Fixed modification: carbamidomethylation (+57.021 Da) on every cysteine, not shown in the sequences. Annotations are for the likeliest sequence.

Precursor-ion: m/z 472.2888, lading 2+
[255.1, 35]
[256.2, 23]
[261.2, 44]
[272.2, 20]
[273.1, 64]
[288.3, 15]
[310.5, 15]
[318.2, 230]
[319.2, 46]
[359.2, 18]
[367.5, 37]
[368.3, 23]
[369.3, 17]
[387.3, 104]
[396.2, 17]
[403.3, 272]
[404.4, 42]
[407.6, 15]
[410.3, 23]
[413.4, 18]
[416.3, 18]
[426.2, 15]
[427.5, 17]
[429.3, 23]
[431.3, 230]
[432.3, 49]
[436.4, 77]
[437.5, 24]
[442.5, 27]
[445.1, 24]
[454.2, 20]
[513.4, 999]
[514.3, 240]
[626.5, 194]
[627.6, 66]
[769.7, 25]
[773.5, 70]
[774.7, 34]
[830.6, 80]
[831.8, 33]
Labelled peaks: 318.2 (b3); 387.3 (y6++); 403.3 (a4); 431.3 (b4); 432.3 (b4 M+1); 513.4 (y4); 514.3 (y4 M+1); 626.5 (y5); 627.6 (y5 M+1); 773.5 (y6); 774.7 (y6 M+1)
Sequence: VAFLAPK[Acetyl]R (high, 98%)
Modifications: acetylation on K7
Molecular formula: C45H74N12O10
Share of listed intensity explained: 74%
Measured neutral mass: 942.563 Da

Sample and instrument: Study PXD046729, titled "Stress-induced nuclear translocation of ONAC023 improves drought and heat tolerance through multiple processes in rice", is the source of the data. Sample from Oryza sativa. The study asks how the rice NAC transcription factor ONAC023 is moved into the nucleus under drought and heat stress. Anti-FLAG immunoprecipitation followed by mass spectrometry was done on seedlings of a line overexpressing FLAG-tagged ONAC023 and on wild-type seedlings, after drought or heat stress, in two repeats, to find interacting proteins. Recorded for this sample: strain: Zhonghua 11 (japonica); material: seedlings; extract: anti-FLAG immunoprecipitation, in-gel trypsin digest. What were the spectra measured on? LTQ Orbitrap Velos. Fragment tolerance: 0.5 m/z.